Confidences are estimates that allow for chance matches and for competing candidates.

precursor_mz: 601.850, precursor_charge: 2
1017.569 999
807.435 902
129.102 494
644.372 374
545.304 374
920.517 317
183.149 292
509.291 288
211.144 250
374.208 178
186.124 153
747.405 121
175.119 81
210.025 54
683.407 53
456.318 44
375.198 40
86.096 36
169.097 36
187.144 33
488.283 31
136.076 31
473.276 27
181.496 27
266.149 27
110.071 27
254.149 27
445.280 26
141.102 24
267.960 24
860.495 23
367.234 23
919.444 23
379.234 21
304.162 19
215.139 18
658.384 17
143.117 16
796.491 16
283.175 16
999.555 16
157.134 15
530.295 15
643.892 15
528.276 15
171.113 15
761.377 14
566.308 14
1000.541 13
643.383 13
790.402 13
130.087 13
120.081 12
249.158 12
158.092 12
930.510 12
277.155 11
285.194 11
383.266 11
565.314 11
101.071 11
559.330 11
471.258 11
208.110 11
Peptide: GKPLYVGLAER (almost certain)
Elemental formula: C55H91N15O15 | Theoretical neutral mass: 1201.6819 Da | Explained intensity: 80% | Bond coverage: 9 of 10 | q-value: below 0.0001 | Protein match: Polyadenylate-binding protein (TGME49_224850, S8GEW7) | Residues: 455-465 | Precursor neutral mass: 1201.685 Da
Peak annotations:
86.096 → L/I immonium
136.076 → Y immonium
143.117 → int. GL-28
158.092 → y1-17
169.097 → b2-17
171.113 → int. GL
175.119 → y1
183.149 → int. PL-28
186.124 → b2
211.144 → int. PL
249.158 → int. LY-28
266.149 → b3-17
277.155 → int. LY
283.175 → b3
304.162 → y2
374.208 → int. PLY
375.198 → y3
379.234 → b4-17
471.258 → y4-17
473.276 → int. PLYV
488.283 → y4
509.291 → y9(2+)
528.276 → y5-17
530.295 → int. PLYVG
545.304 → y5
559.330 → b5
643.383 → int. PLYVGL
644.372 → y6
658.384 → b6
790.402 → y7-17
807.435 → y7
920.517 → y8
999.555 → y9-18
1000.541 → y9-17
1017.569 → y9

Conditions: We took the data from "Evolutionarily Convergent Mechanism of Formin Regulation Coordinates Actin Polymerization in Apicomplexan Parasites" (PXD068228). The material is from Toxoplasma gondii ME49. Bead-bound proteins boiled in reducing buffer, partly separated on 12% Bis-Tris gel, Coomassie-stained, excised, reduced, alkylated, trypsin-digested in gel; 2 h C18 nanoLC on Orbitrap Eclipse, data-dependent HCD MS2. Sample details: strain: ME49; extract: in-gel tryptic digest. Enzymatic digestion was performed using trypsin. Tandem mass spectra were obtained on Orbitrap Eclipse.